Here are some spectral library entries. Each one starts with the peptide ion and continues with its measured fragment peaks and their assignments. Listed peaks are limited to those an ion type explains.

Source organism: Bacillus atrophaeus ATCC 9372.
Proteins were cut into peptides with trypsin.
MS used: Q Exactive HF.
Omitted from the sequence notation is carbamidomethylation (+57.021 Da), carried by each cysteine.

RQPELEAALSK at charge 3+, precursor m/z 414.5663
<pre>
[86.097, 100] (imm L/I),
[102.055, 17] (imm E),
[129.102, 14] (y1-H2O),
[147.112, 11] (y1),
[216.134, 4] (y2-H2O),
[234.145, 20] (y2),
[256.133, 4] (b4(2+)),
[285.166, 37] (b2),
[347.229, 8] (y3),
[418.263, 9] (y4),
[483.266, 8] (a4),
[489.298, 23] (y5),
[511.261, 42] (b4),
[600.338, 14] (y6-H2O),
[618.347, 13] (y6),
[624.345, 15] (b5),
[731.425, 4] (y7),
[753.386, 7] (b6)
</pre>
Certainty: almost certain

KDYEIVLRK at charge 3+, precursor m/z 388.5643
<pre>
[84.045, 5] (imm E-H2O),
[84.081, 69] (imm K-NH3),
[86.097, 100] (imm L/I),
[102.055, 10] (imm E),
[129.102, 34] (y1-H2O),
[130.087, 7] (y1-NH3),
[136.076, 15] (imm Y),
[147.112, 12] (y1),
[244.130, 6] (b2),
[303.212, 6] (y2),
[382.889, 6] (p-NH3(3+)),
[407.192, 6] (b3),
[416.295, 33] (y3),
[515.372, 29] (y4),
[519.205, 11] (b4-NH3),
[536.233, 10] (b4),
[628.451, 8] (y5),
[649.327, 6] (b5),
[757.490, 6] (y6)
</pre>
Certainty: almost certain

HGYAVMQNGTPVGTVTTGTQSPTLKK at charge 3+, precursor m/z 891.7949
<pre>
[195.087, 23] (b2),
[197.128, 12] (PV internal),
[254.149, 11] (PVG internal),
[275.206, 10] (y2),
[355.197, 18] (GTPV internal),
[358.149, 11] (b3),
[429.187, 16] (b4),
[479.713, 23] (b9(2+)),
[500.258, 10] (a5),
[521.234, 7] (b10-H2O(2+)),
[521.729, 11] (b10-NH3(2+)),
[528.257, 56] (b5),
[530.239, 8] (b10(2+)),
[530.810, 7] (y10(2+)),
[581.326, 10] (y11(2+)),
[586.391, 25] (y5),
[659.294, 26] (b6),
[673.420, 18] (y6),
[787.360, 31] (b7),
[798.937, 8] (y16-H2O(2+)),
[801.481, 13] (y7),
[807.957, 39] (y16(2+)),
[886.118, 10] (p-NH3(3+)),
[901.394, 15] (b8),
[902.534, 11] (y8),
[958.416, 20] (b9),
[959.567, 30] (y9),
[1041.455, 35] (b10-H2O),
[1042.445, 20] (b10-NH3),
[1059.469, 97] (b10),
[1161.648, 100] (y11),
[1255.572, 15] (b12),
[1260.700, 25] (y12),
[1312.593, 9] (b13),
[1361.752, 10] (y13),
[1395.657, 14] (b14-H2O),
[1401.749, 9] (y14-NH3),
[1418.788, 45] (y14),
[1512.709, 9] (b15),
[1614.917, 49] (y16)
</pre>
Certainty: almost certain

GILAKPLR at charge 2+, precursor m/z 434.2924
<pre>
[70.066, 8] (imm P),
[84.081, 11] (imm K-NH3),
[86.097, 100] (imm L/I),
[143.118, 88] (a2),
[157.134, 6] (LA-CO internal),
[171.113, 47] (b2),
[175.119, 22] (y1),
[185.128, 6] (LA internal),
[200.139, 12] (AK internal),
[257.178, 13] (y4(2+)),
[284.195, 32] (b3),
[292.696, 10] (y5(2+)),
[349.239, 56] (y6(2+)),
[367.245, 4] (y3-H2O),
[385.254, 73] (y3),
[405.780, 5] (y7(2+)),
[513.348, 35] (y4),
[584.387, 70] (y5),
[697.470, 31] (y6)
</pre>
Certainty: almost certain